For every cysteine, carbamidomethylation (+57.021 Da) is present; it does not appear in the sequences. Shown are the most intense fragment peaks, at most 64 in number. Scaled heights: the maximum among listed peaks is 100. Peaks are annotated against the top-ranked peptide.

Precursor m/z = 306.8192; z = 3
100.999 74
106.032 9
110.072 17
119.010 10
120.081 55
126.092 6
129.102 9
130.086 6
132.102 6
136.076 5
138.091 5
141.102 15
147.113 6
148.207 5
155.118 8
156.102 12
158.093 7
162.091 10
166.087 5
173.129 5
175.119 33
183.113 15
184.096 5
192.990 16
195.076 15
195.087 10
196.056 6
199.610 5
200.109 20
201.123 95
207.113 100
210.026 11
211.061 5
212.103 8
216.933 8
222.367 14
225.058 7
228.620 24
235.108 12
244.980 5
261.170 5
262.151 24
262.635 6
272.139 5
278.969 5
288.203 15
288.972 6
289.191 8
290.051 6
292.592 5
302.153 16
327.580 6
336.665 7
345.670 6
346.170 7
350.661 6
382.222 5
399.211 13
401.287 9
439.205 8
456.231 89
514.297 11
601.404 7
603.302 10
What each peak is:
y1 +R 175.119
y2 +S 262.151
y3 +H 399.211
y3^2 200.109
y4 +G 456.231
y4^2 228.620
y5 +F 603.302
y5^2 302.153
y6^2 +S 345.670
y1-17 158.093
y4-17 439.205
y6-18^2 336.665
a2 201.123
internal GH 195.087
internal SF-28 207.113
internal SF 235.108
imm. H 110.072
imm. F 120.081
Potential peptides:
#1 DLSFGHSR [very strong]
Calculated mass: 917.4355 Da; Precursor mass error: +0.3 ppm; Matched intensity: 56%; Source protein: Plakophilin-1 (PKP1, Q13835)

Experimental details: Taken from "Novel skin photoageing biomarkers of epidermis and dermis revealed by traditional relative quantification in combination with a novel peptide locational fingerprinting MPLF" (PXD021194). Organism of origin: Homo sapiens. Sample details: material: skin epidermis. Cleaved with trypsin. Fragmentation by HCD; spectra measured on Q Exactive.